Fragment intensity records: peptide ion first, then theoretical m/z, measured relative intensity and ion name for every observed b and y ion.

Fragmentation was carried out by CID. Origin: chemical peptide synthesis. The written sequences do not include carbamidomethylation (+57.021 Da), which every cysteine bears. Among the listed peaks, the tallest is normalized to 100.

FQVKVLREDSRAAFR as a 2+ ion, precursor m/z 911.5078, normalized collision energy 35
276.134 1 b2
322.187 1 y2
375.203 2 b3
393.224 1 y3
411.714 1 y7++
464.262 6 y4
476.236 1 y8++
503.298 1 b4
554.286 1 y9++
558.314 1 b9++
601.830 1 b10++
602.366 2 b5
610.828 1 y10++
620.363 1 y5
660.363 1 y11++
679.881 2 b11++
707.395 52 y6
715.399 3 b12++
715.450 3 b6
724.410 1 y12++
750.918 4 b13++
773.944 1 y13++
822.422 11 y7
824.452 64 b14++
837.974 1 y14++
871.551 16 b7
951.464 2 y8
1000.594 18 b8
1107.565 1 y9
1115.621 100 b9
1202.653 1 b10
1220.649 1 y10
1319.718 1 y11
1358.754 2 b11
1429.791 1 b12
1447.813 1 y12
1500.828 1 b13
1647.897 5 b14

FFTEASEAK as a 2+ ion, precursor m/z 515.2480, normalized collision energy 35
147.113 1 y1
218.150 4 y2
253.134 1 y5++
295.144 33 b2
317.656 1 y6++
347.193 2 y3
368.180 1 y7++
396.192 12 b3
434.225 6 y4
441.714 1 y8++
505.262 10 y5
525.234 1 b4
596.271 3 b5
634.304 13 y6
683.304 1 b6
735.352 100 y7
812.346 2 b7
882.420 4 y8
883.383 3 b8

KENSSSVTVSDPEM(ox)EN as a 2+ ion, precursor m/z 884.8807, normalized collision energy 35
258.145 1 b2
262.103 1 y2
372.188 1 b3
409.139 3 y3
417.204 1 b8++
459.220 1 b4
510.254 1 b10++
538.181 1 y4
546.252 3 b5
567.767 1 b11++
616.294 1 b12++
633.284 3 b6
635.234 46 y5
680.815 1 b13++
732.352 47 b7
750.261 18 y6
754.333 2 b14++
818.854 10 b15++
833.400 20 b8
837.293 73 y7
932.468 100 b9
936.362 17 y8
1019.500 25 b10
1037.409 39 y9
1134.527 48 b11
1136.478 4 y10
1223.510 3 y11
1231.580 1 b12
1310.542 1 y12
1360.623 4 b13
1397.574 1 y13
1507.658 2 b14
1511.617 1 y14
1640.659 1 y15

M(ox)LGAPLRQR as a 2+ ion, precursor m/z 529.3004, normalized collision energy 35
175.119 64 y1
261.127 93 b2
303.178 61 y2
318.148 68 b3
335.211 47 y5++
370.730 40 y6++
378.215 17 b7++
389.185 47 b4
399.241 96 y7++
442.245 48 b8++
455.783 86 y8++
459.279 45 y3
486.238 71 b5
572.363 23 y4
599.322 22 b6
669.415 100 y5
740.453 16 y6
755.423 52 b7
797.474 76 y7
883.482 85 b8
910.558 26 y8

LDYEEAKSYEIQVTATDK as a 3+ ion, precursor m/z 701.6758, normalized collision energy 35
229.118 5 b2
262.140 3 y2
268.140 1 y5++
317.674 1 y6++
363.187 11 y3
381.703 6 y7++
392.182 5 b3
425.203 1 b7++
434.225 27 y4
438.245 21 y8++
468.719 1 b8++
502.767 2 y9++
521.224 10 b4
535.272 88 y5
550.251 4 b9++
584.298 5 y10++
614.772 40 b10++
627.814 6 y11++
634.341 100 y6
650.267 16 b5
671.314 54 b11++
691.862 22 y12++
721.304 21 b6
727.380 30 y13++
735.343 76 b12++
762.399 98 y7
784.878 63 b13++
791.902 31 y14++
835.401 27 b14++
849.399 14 b7
856.423 34 y15++
875.483 24 y8
936.431 7 b8
978.957 3 b17++
1004.526 14 y9
1099.494 7 b9
1228.537 43 b10
1254.621 2 y11
1341.621 13 b11
1568.748 1 b13

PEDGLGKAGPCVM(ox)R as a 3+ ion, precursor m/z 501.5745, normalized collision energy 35
175.119 1 y1
211.115 1 y3++
227.103 13 b2
291.130 1 y4++
322.154 1 y2
339.657 8 y5++
342.130 9 b3
349.179 1 b7++
368.167 4 y6++
384.698 2 b8++
399.151 2 b4
403.686 4 y7++
413.209 1 b9++
421.223 2 y3
461.735 1 b10++
467.733 2 y8++
496.244 7 y9++
512.235 2 b5
552.786 4 y10++
569.257 1 b6
581.253 28 y4
581.297 28 y11++
591.285 1 b12++
638.810 100 y12++
664.802 1 b13++
678.306 6 y5
697.352 3 b7
703.332 33 y13++
735.328 10 y6
768.389 1 b8
806.365 8 y7
825.410 1 b9
922.463 1 b10
934.460 1 y8
991.481 1 y9
1082.494 1 b11
1181.562 1 b12

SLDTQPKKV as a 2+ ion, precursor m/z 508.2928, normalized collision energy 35
201.123 10 b2
246.181 15 y2
300.197 3 y5++
316.150 10 b3
350.721 4 y6++
374.276 3 y3
385.706 3 b7++
408.235 12 y7++
417.198 20 b4
449.753 100 b8++
464.777 12 y8++
471.329 35 y4
545.257 4 b5
599.388 6 y5
642.309 6 b6
700.435 10 y6
770.404 4 b7
815.462 27 y7

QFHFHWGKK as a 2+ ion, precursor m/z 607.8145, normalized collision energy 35
275.208 8 y2
276.134 19 b2
328.187 3 y5++
332.229 20 y3
349.164 6 b5++
401.722 7 y6++
413.193 34 b3
442.204 8 b6++
470.251 100 y7++
470.714 59 b7++
518.309 61 y4
534.762 81 b8++
560.262 31 b4
655.367 60 y5
697.320 28 b5
802.436 75 y6
883.400 20 b6
939.495 86 y7
940.421 49 b7
1068.516 27 b8
1086.563 14 y8

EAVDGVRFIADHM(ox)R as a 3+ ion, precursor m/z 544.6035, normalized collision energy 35
175.119 4 y1
201.087 10 b2
230.110 27 y3++
287.624 5 y4++
300.155 4 b3
322.154 6 y2
323.142 13 y5++
364.190 2 b7++
379.684 6 y6++
415.182 7 b4
437.725 2 b8++
453.219 2 y7++
459.213 19 y3
472.204 7 b5
494.267 8 b9++
531.269 31 y8++
574.240 23 y4
580.803 12 y9++
587.299 7 b11++
609.314 97 y10++
645.277 61 y5
655.828 4 b12++
666.828 100 y11++
716.362 91 y12++
727.373 1 b7
729.346 4 b13++
751.880 7 y13++
758.361 3 y6
874.442 6 b8
905.430 2 y7
987.526 1 b9
1058.563 1 b10
1061.531 1 y8
1173.590 3 b11

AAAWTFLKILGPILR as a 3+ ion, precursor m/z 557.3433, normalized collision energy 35
175.119 6 y1
201.147 1 y3++
214.119 3 b3
249.674 2 y4++
288.203 5 y2
400.198 7 b4
401.287 9 y3
498.340 52 y4
501.246 4 b5
501.792 16 b9++
511.858 2 y9++
555.361 1 y5
558.334 3 b10++
585.392 25 y10++
586.845 24 b11++
635.916 28 y11++
648.314 5 b6
668.445 23 y6
691.913 2 b13++
728.956 55 y12++
748.455 5 b14++
761.398 12 b7
764.474 100 y13++
781.529 9 y7
799.993 7 y14++
889.493 13 b8
909.624 1 y8
1002.577 25 b9
1022.708 1 y9
1115.661 3 b10
1169.777 1 y10
1172.683 5 b11
1269.735 1 b12
1270.825 1 y11
1382.819 1 b13

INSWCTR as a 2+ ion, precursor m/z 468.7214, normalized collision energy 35
175.119 6 y1
228.134 35 b2
276.167 6 y2
315.166 10 b3
355.158 4 y5++
412.179 9 y6++
436.197 27 y3
501.246 2 b4
622.277 23 y4
661.276 2 b5
709.309 100 y5
762.324 2 b6
823.352 16 y6

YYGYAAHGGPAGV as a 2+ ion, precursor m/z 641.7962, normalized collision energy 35
246.145 1 y3
327.134 17 b2
333.172 1 y8++
343.198 8 y4
384.155 11 b3
400.219 3 y5
442.190 1 b8++
450.222 1 y10++
457.241 5 y6
470.701 1 b9++
478.733 4 y11++
519.227 19 b10++
547.219 13 b4
554.746 33 b11++
560.265 10 y12++
583.257 22 b12++
594.299 14 y7
618.256 15 b5
665.337 17 y8
689.293 6 b6
736.374 35 y9
826.352 8 b7
883.373 2 b8
899.437 12 y10
940.395 15 b9
956.458 100 y11
1037.448 1 b10
1108.485 12 b11
1119.522 3 y12
1165.506 2 b12

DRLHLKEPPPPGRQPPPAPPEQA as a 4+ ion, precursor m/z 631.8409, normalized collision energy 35
212.459 1 b5+++
218.114 3 y2
255.157 1 b6+++
272.135 1 b2
298.171 1 b7+++
318.185 1 b5++
347.156 1 y3
382.232 1 b6++
385.219 1 b3
395.224 1 b10+++
444.209 3 y4
446.582 2 b12+++
446.754 2 b7++
495.280 2 b8++
498.616 9 b13+++
522.278 2 b4
541.262 94 y5
541.302 94 b14+++
573.653 17 b15+++
592.333 5 b10++
594.312 4 y11++
606.004 8 b16+++
612.299 5 y6
622.823 27 y12++
635.362 1 b5
638.355 1 b17+++
668.362 2 y19+++
671.349 1 y13++
694.385 39 b19+++
709.352 1 y7
719.875 2 y14++
726.736 6 b20+++
747.420 1 b13++
763.457 4 b6
768.402 3 y15++
769.750 100 b21+++
806.404 4 y8
811.450 2 b14++
812.436 18 b22+++
816.928 3 y16++
859.976 1 b15++
881.450 1 y17++
892.500 3 b7
903.457 8 y9
908.502 1 b16++
945.497 1 y18++
989.553 1 b8
992.547 3 b18++
1031.516 1 y10
1070.568 1 y20++
1086.605 1 b9
1089.600 1 b20++
1244.638 1 y12
1341.691 1 y13